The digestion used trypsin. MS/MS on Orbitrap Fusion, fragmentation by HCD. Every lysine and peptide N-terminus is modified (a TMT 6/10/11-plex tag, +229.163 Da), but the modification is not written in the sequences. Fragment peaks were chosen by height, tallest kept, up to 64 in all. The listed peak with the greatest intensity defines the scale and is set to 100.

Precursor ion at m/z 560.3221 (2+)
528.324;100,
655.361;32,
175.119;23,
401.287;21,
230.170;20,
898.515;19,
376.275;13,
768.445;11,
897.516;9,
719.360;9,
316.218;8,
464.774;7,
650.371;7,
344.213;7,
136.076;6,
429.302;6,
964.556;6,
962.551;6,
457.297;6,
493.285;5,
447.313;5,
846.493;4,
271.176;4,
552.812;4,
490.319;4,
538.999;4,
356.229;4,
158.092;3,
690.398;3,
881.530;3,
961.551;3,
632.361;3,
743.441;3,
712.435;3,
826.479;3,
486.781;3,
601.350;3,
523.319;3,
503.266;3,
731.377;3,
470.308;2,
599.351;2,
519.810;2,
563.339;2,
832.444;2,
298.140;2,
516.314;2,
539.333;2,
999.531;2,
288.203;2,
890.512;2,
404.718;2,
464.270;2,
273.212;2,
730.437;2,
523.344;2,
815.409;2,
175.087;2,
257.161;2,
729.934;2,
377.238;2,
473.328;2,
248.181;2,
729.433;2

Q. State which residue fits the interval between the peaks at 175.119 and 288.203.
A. The separation is 113.084, consistent with leucine or isoleucine (L/I) at residue mass 113.084.

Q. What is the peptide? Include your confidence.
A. NLM(ox)DIIR
Match confidence: very strong, 99%

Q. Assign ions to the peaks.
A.
* 158.092 = y1-NH3
* 175.119 = y1
* 230.170 = tag ion
* 271.176 = y2-NH3
* 288.203 = y2
* 316.218 = a1
* 344.213 = b1
* 401.287 = y3
* 429.302 = a2
* 457.297 = b2
* 516.314 = y4
* 528.324 = precursor-CH4SO++
* 599.351 = y5-CH4SO
* 655.361 = b4-CH4SO
* 712.435 = y6-CH4SO
* 719.360 = b4
* 768.445 = b5-CH4SO
* 815.409 = b5-NH3
* 832.444 = b5
* 881.530 = b6-CH4SO
Likely interfering peptide: FSVSPVVR, 2+, precursor 560.34. Ions: b2 464.270, y4 470.308, b3 563.339, b4 650.371, y7 743.441, b6 846.493